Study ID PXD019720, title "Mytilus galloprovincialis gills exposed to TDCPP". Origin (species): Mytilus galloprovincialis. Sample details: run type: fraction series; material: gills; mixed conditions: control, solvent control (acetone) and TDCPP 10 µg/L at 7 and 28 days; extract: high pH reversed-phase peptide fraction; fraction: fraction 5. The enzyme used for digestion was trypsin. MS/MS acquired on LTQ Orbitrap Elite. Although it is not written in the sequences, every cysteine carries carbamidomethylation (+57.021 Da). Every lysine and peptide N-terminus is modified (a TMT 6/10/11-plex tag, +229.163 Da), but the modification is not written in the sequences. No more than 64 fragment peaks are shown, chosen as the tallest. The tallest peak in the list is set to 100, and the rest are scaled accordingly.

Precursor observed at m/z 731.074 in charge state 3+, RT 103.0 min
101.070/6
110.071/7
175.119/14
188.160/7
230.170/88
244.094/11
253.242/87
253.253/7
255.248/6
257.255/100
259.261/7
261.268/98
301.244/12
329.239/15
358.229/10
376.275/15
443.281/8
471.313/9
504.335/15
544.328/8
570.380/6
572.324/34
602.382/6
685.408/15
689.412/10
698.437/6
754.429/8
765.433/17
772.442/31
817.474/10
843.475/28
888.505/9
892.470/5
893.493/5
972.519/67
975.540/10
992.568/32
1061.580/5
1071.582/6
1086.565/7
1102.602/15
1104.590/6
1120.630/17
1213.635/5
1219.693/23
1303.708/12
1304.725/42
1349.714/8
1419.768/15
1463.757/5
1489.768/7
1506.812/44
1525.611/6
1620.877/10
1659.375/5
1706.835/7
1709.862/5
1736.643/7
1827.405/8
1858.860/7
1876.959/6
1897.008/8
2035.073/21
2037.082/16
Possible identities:
  VNELSAEVQSAQSSKR	near certain, 99%
Modifications: only the fixed ones; Calculated mass: 2190.2010 Da; Share of listed intensity explained: 45%; Cleavages seen: 10 of 15; Observed mass: 2190.200 Da; Order not fixed by the main ion series: S10-K15
Peak identities: y1 +R = 175.119 | y7 = 992.568 | y8 +Q = 1120.630 | y9 +V = 1219.693 | y11 +AE = 1419.768 | y12 +S = 1506.812 | b1 +V = 329.239 | b2 +N = 443.281 | b3 +E = 572.324 | b4 +L = 685.408 | b5 +S = 772.442 | b6 +A = 843.475 | b7 +E = 972.519 | b8 +V = 1071.582 | y3-NH3 = 602.382 | y4-NH3 = 689.412 | y5-NH3 = 817.474 | y6-NH3 = 888.505 | y7-NH3 = 975.540 | y12-NH3 = 1489.768 | b5-H2O = 754.429 | a1 = 301.244 | a3 = 544.328 | immonium Q = 101.070 | intact tag = 230.170
Likely also present: LQVQPYEK, charge 2, m/z 731.94; its peaks: y1 = 376.275 | b2 = 471.313 | b3 = 570.380 | b4 = 698.437 | y4 = 765.433 | y5 = 893.493